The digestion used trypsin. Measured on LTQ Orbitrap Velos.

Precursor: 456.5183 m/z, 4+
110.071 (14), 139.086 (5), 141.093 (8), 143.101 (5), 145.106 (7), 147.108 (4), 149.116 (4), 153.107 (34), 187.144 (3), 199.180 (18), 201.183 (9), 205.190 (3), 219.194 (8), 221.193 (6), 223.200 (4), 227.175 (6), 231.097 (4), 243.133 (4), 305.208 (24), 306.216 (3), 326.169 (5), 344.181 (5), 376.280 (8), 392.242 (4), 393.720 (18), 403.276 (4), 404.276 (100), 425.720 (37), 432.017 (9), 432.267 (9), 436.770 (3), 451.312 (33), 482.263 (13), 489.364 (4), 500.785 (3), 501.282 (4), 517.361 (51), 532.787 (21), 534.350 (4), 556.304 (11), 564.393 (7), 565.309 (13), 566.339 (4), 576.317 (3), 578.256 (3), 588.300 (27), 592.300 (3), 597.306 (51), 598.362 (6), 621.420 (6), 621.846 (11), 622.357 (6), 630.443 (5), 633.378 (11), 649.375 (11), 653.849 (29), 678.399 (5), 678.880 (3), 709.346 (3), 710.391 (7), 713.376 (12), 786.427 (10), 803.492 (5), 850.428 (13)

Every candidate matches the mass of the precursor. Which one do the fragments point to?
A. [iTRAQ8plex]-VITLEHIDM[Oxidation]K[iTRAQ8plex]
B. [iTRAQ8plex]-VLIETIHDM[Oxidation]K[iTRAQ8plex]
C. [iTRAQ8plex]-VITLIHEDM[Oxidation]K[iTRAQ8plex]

Select B ([iTRAQ8plex]-VLIETIHDM[Oxidation]K[iTRAQ8plex]). How many b and y ions match? 8 for A, 12 for B and 7 for C.

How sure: secure, 99%
Annotated peaks: {"451.31": "y1", "713.38": "y3", "850.43": "y4", "425.72": "y4^2+", "482.26": "y5^2+", "532.79": "y6^2+", "597.31": "y7^2+", "653.85": "y8^2+", "710.39": "y9^2+", "404.28": "b1", "517.36": "b2", "630.44": "b3", "534.35": "y2-CH4SO", "649.38": "y3-CH4SO", "393.72": "y4-CH4SO^2+", "500.79": "y6-CH4SO^2+", "565.31": "y7-CH4SO^2+", "588.30": "y7-H2O^2+", "621.85": "y8-CH4SO^2+", "376.28": "a1", "489.36": "a2", "199.18": "LI-CO internal", "227.18": "LI internal", "231.10": "ET internal", "243.13": "IE internal", "326.17": "IET-H2O internal", "344.18": "IET internal", "110.07": "imm. H", "305.21": "tag ion"}